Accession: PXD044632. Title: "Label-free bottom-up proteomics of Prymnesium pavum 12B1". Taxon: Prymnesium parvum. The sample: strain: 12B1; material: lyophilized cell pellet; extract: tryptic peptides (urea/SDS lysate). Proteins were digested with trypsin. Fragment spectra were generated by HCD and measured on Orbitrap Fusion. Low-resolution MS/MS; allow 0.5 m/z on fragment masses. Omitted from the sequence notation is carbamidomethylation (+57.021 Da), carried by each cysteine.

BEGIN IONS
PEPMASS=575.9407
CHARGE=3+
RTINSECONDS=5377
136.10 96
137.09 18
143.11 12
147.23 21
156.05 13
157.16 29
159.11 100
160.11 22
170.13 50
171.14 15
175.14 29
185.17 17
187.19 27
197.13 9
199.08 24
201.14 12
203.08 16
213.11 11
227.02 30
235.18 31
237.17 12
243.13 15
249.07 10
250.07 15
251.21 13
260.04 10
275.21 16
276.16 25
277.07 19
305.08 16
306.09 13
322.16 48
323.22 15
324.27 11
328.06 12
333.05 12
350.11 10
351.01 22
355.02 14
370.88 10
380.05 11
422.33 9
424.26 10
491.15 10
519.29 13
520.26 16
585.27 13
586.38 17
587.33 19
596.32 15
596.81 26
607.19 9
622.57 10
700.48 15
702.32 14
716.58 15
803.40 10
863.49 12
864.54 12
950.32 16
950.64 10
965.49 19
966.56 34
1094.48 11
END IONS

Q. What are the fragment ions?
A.
y1	147.23
y2	275.21
y3	422.33
y4	585.27
y5	700.48
b2	350.11
a2	322.16
y6 or b7	863.49
imm Y	136.10
imm W	159.11

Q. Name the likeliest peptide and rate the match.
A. WYVSPETYDYFKK 99%

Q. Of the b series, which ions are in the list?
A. b2.